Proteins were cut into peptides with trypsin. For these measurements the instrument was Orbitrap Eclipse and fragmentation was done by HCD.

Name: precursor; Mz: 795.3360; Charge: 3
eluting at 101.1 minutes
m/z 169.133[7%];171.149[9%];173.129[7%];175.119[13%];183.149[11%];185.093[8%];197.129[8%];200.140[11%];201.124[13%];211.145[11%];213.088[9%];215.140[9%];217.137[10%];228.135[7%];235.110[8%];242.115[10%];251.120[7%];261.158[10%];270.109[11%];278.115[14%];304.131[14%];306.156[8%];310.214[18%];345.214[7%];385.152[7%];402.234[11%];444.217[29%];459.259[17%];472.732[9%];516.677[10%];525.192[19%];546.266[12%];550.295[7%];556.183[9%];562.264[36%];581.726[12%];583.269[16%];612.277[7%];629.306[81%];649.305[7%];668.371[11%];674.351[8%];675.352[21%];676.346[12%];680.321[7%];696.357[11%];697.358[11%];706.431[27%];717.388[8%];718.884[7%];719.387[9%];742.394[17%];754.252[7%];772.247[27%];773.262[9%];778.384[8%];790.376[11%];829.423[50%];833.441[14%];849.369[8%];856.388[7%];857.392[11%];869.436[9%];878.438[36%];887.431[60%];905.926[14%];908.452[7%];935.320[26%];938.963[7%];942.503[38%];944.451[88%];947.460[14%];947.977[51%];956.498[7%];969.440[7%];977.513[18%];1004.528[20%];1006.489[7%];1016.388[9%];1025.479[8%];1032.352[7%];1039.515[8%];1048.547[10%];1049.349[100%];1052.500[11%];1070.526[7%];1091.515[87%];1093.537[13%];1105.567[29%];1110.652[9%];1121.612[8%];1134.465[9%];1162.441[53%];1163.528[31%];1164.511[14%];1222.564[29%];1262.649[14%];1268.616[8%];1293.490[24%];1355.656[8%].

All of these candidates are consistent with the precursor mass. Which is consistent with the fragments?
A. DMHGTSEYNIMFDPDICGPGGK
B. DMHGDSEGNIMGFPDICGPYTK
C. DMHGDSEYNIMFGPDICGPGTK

Candidate C. b and y ions matched in the spectrum: 1 for A, 2 for B and 20 for C.

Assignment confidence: almost certain
Peak labels:
1049.349,b9
944.451,y10
1091.515,y11
887.431,y9
1162.441,b10
562.264,y6
1222.564,y12
444.217,y9++
772.247,b7
935.320,b8
1293.490,b11
675.352,y7
525.192,b9++
459.259,y5
278.115,internal YN
905.926,y17-H2O++
581.726,b10++
546.266,y11++
402.234,y4
790.376,y8
270.109,internal GPD
200.140,internal NI-CO
516.677,b9-NH3++
869.436,y9-H2O
213.088,internal PD
472.732,y10++
556.183,b5
185.093,internal PD-CO
228.135,internal NI
1032.352,b9-NH3
754.252,b7-H2O